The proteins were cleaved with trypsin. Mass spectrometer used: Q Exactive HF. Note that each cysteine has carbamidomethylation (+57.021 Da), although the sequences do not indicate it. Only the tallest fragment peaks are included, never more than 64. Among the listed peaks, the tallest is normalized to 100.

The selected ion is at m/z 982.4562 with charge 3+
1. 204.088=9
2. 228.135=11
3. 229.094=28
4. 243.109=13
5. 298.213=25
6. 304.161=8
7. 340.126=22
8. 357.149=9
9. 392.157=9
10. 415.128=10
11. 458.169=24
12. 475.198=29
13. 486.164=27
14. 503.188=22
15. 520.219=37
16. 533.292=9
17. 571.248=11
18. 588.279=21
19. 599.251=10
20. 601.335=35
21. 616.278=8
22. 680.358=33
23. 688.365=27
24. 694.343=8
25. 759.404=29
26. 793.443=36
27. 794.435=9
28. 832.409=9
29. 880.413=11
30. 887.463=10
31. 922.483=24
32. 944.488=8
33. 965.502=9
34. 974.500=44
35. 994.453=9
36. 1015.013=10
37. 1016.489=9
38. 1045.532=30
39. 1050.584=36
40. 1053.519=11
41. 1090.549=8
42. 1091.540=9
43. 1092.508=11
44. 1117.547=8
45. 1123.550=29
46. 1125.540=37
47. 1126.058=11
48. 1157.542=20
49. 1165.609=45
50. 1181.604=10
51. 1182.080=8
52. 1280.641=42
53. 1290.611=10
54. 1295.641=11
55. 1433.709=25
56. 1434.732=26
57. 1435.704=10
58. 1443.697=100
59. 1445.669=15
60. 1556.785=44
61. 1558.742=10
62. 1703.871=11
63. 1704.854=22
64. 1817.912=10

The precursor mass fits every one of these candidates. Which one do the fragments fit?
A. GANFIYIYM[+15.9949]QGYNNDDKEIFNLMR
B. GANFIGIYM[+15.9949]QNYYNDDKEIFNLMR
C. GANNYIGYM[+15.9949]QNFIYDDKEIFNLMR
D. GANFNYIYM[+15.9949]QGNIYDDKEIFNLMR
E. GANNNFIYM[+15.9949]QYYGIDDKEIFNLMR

Best fit: C
In terms of matched b and y ions, the counts are 8 for A, 8 for B, 14 for C, 10 for D and 9 for E.

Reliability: confident, 99%
Labelled peaks:
243.109 → b3
340.126 → b4-NH3
357.149 → b4
392.157 → internal NNY
503.188 → b5-NH3
520.219 → b5
533.292 → y4
616.278 → b6-NH3
680.358 → y5
793.443 → y6
922.483 → y7
1050.584 → y8
1165.609 → y9
1280.641 → y10
1443.697 → y11
1556.785 → y12
1703.871 → y13
1817.912 → y14